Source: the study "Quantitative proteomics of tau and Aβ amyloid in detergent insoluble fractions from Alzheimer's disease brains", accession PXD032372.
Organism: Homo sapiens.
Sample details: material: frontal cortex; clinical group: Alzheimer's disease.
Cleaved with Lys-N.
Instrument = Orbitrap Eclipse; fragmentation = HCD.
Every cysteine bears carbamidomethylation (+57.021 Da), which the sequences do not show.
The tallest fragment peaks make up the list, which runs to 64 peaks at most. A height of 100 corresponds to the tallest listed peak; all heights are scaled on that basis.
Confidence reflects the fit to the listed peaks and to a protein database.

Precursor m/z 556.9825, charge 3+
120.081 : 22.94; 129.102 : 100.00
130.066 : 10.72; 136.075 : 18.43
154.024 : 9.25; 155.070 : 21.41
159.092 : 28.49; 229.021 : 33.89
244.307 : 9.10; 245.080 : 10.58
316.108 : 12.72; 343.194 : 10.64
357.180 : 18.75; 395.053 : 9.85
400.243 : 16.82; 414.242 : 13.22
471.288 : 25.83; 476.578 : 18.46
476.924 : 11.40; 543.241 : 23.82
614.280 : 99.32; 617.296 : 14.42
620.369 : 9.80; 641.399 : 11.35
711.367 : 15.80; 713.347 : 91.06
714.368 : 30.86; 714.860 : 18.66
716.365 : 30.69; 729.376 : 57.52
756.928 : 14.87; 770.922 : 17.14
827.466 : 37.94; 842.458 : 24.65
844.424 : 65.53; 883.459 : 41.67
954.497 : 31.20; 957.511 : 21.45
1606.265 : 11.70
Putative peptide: KKSPLSWIEEKGPGL [0.99]
Chemical formula: C77H125N19O22
Precursor mass error: +0.6 ppm
Matched intensity: 32%
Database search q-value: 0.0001
Protein: Biliverdin reductase A (BLVRA, P53004)
Neutral mass: 1667.926 Da
Assigned peaks:
* 343.194 = y4
* 471.288 = y5
* 729.376 = y7
* 842.458 = y8
* 770.922 = y14++
* 129.102 = b2++
* 641.399 = b6
* 827.466 = b7
* 414.242 = b7++
* 711.367 = y7-H2O
* 159.092 = W immonium
Probable second peptide in the scan: KLMDEVAGIVAARHC, charge 3, m/z 557.29; its peaks: y2 316.108, y4 543.241, y5 614.280, b5 617.296, y6 713.347, b6 716.365, b8 844.424, y8 883.459, y9 954.497, b9 957.511